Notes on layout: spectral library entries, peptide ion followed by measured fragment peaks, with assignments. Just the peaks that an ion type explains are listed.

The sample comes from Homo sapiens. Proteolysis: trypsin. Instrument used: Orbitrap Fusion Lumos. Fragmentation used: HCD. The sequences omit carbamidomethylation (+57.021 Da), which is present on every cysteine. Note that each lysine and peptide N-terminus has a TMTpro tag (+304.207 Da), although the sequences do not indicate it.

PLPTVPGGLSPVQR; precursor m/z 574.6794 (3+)
155.081	6	int PG
171.113	2	int GL
175.119	7	y1
212.103	14	int PGG
286.151	4	y2-NH3
303.177	2	y2
305.214	6	cleaved tag
325.187	7	int PVQ
412.219	5	int SPVQ
446.753	2	y9-H2O 2+
455.759	33	y9 2+
482.272	5	y4-NH3
487.356	12	a2
499.298	21	y4
515.351	73	b2
569.304	2	y5-NH3
586.330	26	y5
685.456	5	a4
695.441	38	b4-H2O
699.414	5	y6
713.452	38	b4
756.436	20	y7
784.525	10	a5
794.509	8	b5-H2O
795.448	1	y8-H2O
812.520	19	b5
813.457	56	y8
892.498	2	y9-H2O
893.483	3	y9-NH3
910.509	100	y9
1009.578	1	y10
1110.625	2	y11
Conf.: near certain

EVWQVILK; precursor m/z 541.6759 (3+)
159.092	48	W immonium
282.706	2	y2 2+
286.155	3	int VW
305.214	5	cleaved tag
315.145	8	int WQ
406.262	2	a1
414.213	2	int VWQ
434.257	29	b1
451.320	74	y1
505.331	7	a2
515.316	3	b2-H2O
533.326	100	b2
564.404	88	y2
677.488	36	y3
691.410	7	a3
719.405	47	b3
776.556	14	y4
819.468	8	a4
847.463	71	b4
918.536	3	a5
929.507	2	b5-NH3
946.531	26	b5
1059.615	2	b6
Conf.: near certain

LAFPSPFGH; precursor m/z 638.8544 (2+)
110.071	35	H immonium
120.081	6	F immonium
156.077	84	y1
195.087	15	y2-H2O
213.098	70	y2
302.150	11	int PFG
360.166	10	y3
390.303	10	a1
418.298	40	b1
457.219	43	y4
489.336	69	b2
608.409	16	a3
636.404	100	b3
641.304	24	y6
792.494	12	a5
802.479	16	b5-H2O
820.489	41	b5
1036.614	7	a7
1064.612	12	b7
Conf.: near certain

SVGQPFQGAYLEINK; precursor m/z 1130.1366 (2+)
136.076	10	Y immonium
305.214	24	cleaved tag
364.251	5	a1
373.186	6	int QPF
392.247	34	b1
451.320	36	y1
463.321	8	a2
473.306	5	b2-H2O
491.316	22	b2
548.337	23	b3
565.363	61	y2
648.401	22	a4
676.396	100	b4
678.448	26	y3
807.489	22	y4
920.514	10	b6
920.574	18	y5
1048.574	16	b7
1083.635	15	y6
1121.632	9	precursor-NH3 2+
1148.640	5	a9
1154.672	5	y7
1176.632	11	b9
1177.637	13	b9 13C
1211.692	17	y8
1212.699	18	y8 13C
1339.701	6	b10
1583.875	19	y11
Conf.: near certain